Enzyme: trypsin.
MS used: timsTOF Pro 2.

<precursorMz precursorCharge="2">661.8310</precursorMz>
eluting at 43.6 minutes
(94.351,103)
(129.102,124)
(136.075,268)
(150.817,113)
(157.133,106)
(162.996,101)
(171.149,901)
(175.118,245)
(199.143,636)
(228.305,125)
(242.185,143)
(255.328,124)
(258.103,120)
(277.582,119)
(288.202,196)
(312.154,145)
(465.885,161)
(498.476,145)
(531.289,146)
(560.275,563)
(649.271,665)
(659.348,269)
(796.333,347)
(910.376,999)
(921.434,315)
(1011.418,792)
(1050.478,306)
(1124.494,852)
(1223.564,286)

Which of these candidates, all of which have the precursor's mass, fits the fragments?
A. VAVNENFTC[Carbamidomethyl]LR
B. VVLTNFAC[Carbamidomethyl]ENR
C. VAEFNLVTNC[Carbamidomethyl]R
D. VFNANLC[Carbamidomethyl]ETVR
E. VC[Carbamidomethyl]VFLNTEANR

B, that is, VVLTNFAC[Carbamidomethyl]ENR.

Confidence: 0.99
Fragment ions:
| m/z | ion |
|---|---|
| 175.118 | y1 |
| 649.271 | y5 |
| 796.333 | y6 |
| 910.376 | y7 |
| 1011.418 | y8 |
| 1124.494 | y9 |
| 1223.564 | y10 |
| 199.143 | b2 |
| 171.149 | a2 |